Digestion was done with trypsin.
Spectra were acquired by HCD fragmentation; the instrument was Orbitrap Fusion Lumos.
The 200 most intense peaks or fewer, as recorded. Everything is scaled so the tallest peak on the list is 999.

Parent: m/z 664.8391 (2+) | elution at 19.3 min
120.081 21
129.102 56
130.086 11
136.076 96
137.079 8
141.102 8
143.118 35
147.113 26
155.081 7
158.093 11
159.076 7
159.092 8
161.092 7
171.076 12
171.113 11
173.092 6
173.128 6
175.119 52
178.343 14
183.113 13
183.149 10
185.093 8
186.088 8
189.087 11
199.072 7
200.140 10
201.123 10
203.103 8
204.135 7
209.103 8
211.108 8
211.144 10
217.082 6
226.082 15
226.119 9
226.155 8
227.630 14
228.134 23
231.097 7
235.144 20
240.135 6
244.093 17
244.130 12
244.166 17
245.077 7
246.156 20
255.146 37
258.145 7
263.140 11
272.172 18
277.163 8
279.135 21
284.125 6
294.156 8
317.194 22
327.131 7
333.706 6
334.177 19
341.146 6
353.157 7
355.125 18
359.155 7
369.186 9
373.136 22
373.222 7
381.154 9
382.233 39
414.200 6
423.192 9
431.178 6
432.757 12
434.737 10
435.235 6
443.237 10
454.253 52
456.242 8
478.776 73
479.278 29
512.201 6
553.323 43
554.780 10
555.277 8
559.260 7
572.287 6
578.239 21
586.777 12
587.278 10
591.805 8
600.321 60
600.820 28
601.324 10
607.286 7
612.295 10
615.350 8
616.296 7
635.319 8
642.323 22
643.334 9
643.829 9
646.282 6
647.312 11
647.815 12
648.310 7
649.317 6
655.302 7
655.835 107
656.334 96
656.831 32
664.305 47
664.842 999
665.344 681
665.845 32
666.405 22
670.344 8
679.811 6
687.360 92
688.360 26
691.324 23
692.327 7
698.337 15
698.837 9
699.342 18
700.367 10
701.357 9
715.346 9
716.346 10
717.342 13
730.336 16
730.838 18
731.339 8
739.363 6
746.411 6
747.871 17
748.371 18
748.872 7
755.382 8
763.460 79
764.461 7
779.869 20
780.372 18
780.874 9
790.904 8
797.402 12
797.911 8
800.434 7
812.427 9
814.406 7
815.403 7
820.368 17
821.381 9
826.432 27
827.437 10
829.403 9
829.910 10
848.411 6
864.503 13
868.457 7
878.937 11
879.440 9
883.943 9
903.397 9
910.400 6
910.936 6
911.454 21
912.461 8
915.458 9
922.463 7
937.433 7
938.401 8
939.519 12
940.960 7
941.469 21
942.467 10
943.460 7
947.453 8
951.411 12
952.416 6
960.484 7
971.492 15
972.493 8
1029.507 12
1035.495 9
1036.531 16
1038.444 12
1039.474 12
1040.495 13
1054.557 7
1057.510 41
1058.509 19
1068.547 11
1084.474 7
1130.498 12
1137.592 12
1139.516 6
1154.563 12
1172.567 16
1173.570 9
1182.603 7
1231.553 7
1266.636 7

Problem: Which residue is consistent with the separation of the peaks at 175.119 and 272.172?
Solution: Delta = 97.053; match: proline (P) (residue mass 97.053).

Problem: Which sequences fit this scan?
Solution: ENEIRPFGNPR, 99%

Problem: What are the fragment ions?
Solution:
mz,ion
120.081,imm F
158.093,y1-NH3
175.119,y1
226.082,b2-H2O
244.093,b2
255.146,y2-NH3
272.172,y2
355.125,b3-H2O
369.186,y3-NH3
373.136,b3
443.237,y4
478.776,y8²⁺
479.278,y8²⁺ 13C
591.805,y10-NH3²⁺
600.321,y10²⁺
600.820,y10²⁺ 13C
601.324,y10²⁺ 13C2
642.323,b5
655.835,parent-H2O²⁺
656.334,parent-H2O²⁺ 13C
656.831,parent-H2O²⁺ 13C2
664.842,parent²⁺
665.344,parent²⁺ 13C
665.845,parent²⁺ 13C2
687.360,y6
688.360,y6 13C
826.432,y7-NH3
827.437,y7-NH3 13C
939.519,y8-NH3
1029.507,a9
1057.510,b9
1058.509,b9 13C
1154.563,b10
1182.603,y10-NH3

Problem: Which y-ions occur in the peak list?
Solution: y1, y2, y4, y6, y8 and y10.

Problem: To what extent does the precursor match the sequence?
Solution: The deviation from the calculated m/z of 664.8389 is +0.3 ppm.

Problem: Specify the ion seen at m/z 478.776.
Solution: m/z 478.776 is y8²⁺: the last 8 residues (IRPFGNPR), charge 2+.